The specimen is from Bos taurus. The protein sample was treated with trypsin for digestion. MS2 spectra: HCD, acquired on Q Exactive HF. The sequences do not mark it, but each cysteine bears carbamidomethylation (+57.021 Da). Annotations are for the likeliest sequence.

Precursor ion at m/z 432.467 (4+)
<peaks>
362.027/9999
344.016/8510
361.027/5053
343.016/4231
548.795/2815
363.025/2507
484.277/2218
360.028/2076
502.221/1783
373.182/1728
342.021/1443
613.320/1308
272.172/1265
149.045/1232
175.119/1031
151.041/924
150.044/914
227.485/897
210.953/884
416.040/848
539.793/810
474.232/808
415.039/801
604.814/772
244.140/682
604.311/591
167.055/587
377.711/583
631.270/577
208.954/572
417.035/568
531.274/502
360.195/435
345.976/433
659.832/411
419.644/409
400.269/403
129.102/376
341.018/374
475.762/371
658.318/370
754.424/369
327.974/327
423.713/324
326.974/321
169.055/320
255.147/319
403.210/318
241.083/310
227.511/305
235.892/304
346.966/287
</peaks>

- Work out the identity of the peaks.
    175.119 y1
  272.172 y2
  400.269 y3
  754.424 y6
  377.711 y6^2+
  484.277 y8^2+
  548.795 y9^2+
  613.320 y10^2+
  244.140 b2
  373.182 b3
  502.221 b4
  631.270 b5
  255.147 y2-NH3
  475.762 y8-NH3^2+
  539.793 y9-H2O^2+
  604.311 y10-H2O^2+
  604.814 y10-NH3^2+
  474.232 a4

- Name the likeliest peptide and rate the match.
  RSEEEEGRPQEKPR
Confidence: 0.99
Could also be: none in contention

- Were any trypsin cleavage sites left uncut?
  The chain stayed uncut after R1, which makes 1.

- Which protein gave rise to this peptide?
  KIAA0513 (KIAA0513, A0A3Q1MHA5), residues 258 to 271.

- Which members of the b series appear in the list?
  b2, b3, b4 and b5.